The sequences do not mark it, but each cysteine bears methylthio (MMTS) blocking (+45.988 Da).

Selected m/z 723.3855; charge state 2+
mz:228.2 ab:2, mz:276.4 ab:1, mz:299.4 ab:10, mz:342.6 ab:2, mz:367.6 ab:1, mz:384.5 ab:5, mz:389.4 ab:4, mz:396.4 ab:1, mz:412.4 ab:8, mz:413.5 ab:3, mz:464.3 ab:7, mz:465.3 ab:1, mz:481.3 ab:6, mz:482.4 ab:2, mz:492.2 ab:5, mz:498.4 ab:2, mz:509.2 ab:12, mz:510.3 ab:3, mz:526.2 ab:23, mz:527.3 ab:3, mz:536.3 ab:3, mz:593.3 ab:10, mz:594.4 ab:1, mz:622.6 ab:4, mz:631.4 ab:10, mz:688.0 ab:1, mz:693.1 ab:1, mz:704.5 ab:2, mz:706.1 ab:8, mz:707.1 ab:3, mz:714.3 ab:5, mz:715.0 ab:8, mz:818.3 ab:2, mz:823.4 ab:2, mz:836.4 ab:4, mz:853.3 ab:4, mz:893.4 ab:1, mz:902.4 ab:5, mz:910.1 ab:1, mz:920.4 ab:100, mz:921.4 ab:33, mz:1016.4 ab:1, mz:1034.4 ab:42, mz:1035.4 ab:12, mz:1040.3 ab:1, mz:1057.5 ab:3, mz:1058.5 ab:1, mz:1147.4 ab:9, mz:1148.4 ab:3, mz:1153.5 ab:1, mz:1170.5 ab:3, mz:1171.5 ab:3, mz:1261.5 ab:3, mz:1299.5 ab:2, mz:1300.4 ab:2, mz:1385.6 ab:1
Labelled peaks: 536.3 (y4) | 593.3 (y5) | 920.4 (y8) | 1034.4 (y9) | 1147.4 (y10) | 1261.5 (y11) | 631.4 (y11(2+)) | 299.4 (b3) | 526.2 (b5) | 853.3 (b8) | 1057.5 (b10) | 1170.5 (b11) | 902.4 (y8-H2O) | 509.2 (b5-NH3) | 836.4 (b8-NH3) | 412.4 (y7(2+) or b4) | 714.3 (precursor-H2O(2+)) | 510.3 (b5-NH3 iso1) | 527.3 (b5 iso1) | 594.4 (y5 iso1) | 921.4 (y8 iso1) | 1035.4 (y9 iso1) | 1058.5 (b10 iso1) | 1148.4 (y10 iso1)
First choice: ALNLNPTEGFIEK
P(correct): 99%
Molecular formula: C65H104N16O21 | Calculated mass: 1444.7562 Da | Intensity explained: 78% | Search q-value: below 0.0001 | Protein: Myosin light chain alkali (BEMITA_LOCUS13167, A0A9P0AHW2) | Position in protein: 8-20 | Order taken from the database: A1-L2, P6-E8, E12-K13

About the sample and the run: Derived from Bemisia tabaci. Whole-body proteomes of nine laboratory-reared whitefly populations from two cryptic species (MEAM1 and MED) differing in their ability to transmit Tomato yellow leaf curl virus were compared. The aim was to find insect and bacterial symbiont proteins associated with efficient virus transmission, with three biological and three technical replicates per population. Recorded for this sample: material: whole adult insects; medium: cotton seedlings. The digest was prepared with trypsin. Instrument: LTQ Orbitrap Velos. MS2 resolution: low (0.5 m/z tolerance).